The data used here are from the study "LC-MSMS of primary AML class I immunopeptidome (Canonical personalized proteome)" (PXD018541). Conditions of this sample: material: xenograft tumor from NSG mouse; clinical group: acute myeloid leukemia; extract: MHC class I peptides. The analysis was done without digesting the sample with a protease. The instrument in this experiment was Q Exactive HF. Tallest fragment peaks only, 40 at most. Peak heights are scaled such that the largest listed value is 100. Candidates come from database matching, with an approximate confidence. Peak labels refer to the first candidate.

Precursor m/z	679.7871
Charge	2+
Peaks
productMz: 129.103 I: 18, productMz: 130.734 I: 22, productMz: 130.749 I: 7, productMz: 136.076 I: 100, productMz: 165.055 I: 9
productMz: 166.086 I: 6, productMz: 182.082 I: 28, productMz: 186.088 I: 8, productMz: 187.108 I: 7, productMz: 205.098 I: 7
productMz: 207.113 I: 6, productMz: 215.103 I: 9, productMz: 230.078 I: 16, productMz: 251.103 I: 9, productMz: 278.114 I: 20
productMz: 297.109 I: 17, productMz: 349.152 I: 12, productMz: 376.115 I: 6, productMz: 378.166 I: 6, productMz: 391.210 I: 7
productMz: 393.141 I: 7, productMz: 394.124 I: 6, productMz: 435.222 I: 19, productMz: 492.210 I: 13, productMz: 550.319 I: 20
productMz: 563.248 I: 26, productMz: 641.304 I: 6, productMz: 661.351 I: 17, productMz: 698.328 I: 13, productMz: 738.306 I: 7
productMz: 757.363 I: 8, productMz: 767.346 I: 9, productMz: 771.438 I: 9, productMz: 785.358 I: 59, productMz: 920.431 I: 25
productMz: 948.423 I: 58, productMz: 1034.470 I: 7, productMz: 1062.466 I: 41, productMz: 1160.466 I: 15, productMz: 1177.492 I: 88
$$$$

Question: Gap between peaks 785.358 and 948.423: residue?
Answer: The gap comes to 163.065. The residue that fits is tyrosine (Y), residue mass 163.063.

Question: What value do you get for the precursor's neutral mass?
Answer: Using (m/z − 1.00728) × 2, the mass is 1357.560 Da.

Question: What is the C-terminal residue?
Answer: The residue is tyrosine (Y).

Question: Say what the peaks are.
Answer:
| m/z | ion |
|---|---|
| 182.082 | y1 |
| 297.109 | y2 |
| 391.210 | b3 |
| 641.304 | b5 |
| 698.328 | b6 |
| 785.358 | b7 |
| 948.423 | b8 |
| 1062.466 | b9 |
| 1177.492 | b10 |
| 393.141 | y3-H2O |
| 394.124 | y3-NH3 |
| 767.346 | b7-H2O |
| 1160.466 | b10-NH3 |
| 207.113 | a2 |
| 757.363 | a7 |
| 920.431 | a8 |
| 1034.470 | a9 |
| 230.078 | internal-ND |
| 251.103 | internal-YS |
| 278.114 | internal-YN |
| 136.076 | immonium Y |

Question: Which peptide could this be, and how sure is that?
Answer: YARYSGSYNDY
How sure: 99%

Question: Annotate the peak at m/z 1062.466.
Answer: The signal at m/z 1062.466 corresponds to b9, namely the first 9 residues (YARYSGSYN), charge 1+.

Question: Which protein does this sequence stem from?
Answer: RNA-binding protein 14 (RBM14, Q96PK6), residues 645 to 655.

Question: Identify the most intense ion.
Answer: m/z 136.076 is identified as immonium Y, representing the immonium ion of tyrosine.